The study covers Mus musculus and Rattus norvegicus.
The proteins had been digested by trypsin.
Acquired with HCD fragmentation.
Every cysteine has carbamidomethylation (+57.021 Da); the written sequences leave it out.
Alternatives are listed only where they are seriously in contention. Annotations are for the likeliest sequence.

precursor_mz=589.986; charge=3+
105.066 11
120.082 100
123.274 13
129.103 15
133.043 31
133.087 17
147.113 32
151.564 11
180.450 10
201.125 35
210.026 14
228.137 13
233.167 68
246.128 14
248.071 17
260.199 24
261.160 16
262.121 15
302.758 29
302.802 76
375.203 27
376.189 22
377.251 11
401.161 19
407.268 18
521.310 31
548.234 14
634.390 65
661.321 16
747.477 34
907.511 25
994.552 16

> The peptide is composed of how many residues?
15 residues.

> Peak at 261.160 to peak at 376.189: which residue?
A difference of 115.029 is observed; it matches aspartate (D), residue mass 115.027.

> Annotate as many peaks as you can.
mz,ion
147.113,y1+
260.199,y2+
407.268,y3+
521.310,y4+
634.390,y5+
747.477,y6+
907.511,y7+
994.552,y8+
261.160,b2+
376.189,b3+
661.321,b6+
129.103,y1-H2O+
233.167,a2+
201.125,int(LS)
228.137,int(LN)
248.071,int(SC)
262.121,int(NF)
375.203,int(LNF)
120.082,immonium F
133.043,immonium C(cam)

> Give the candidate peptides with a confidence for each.
FIDLDGLSCILNFLK, probability 0.99

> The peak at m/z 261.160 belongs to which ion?
That peak, m/z 261.160, is b2+: the first 2 residues (FI), charge 1+.

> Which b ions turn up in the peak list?
b2, b3 and b6.

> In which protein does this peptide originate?
Disheveled-associated activator of morphogenesis 1 (Daam1, Q8BPM0, Mus musculus), residues 152 to 166 (not unique: other genes encoding it, 1).

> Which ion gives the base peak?
The signal at m/z 120.082 corresponds to immonium F, namely the immonium ion of phenylalanine.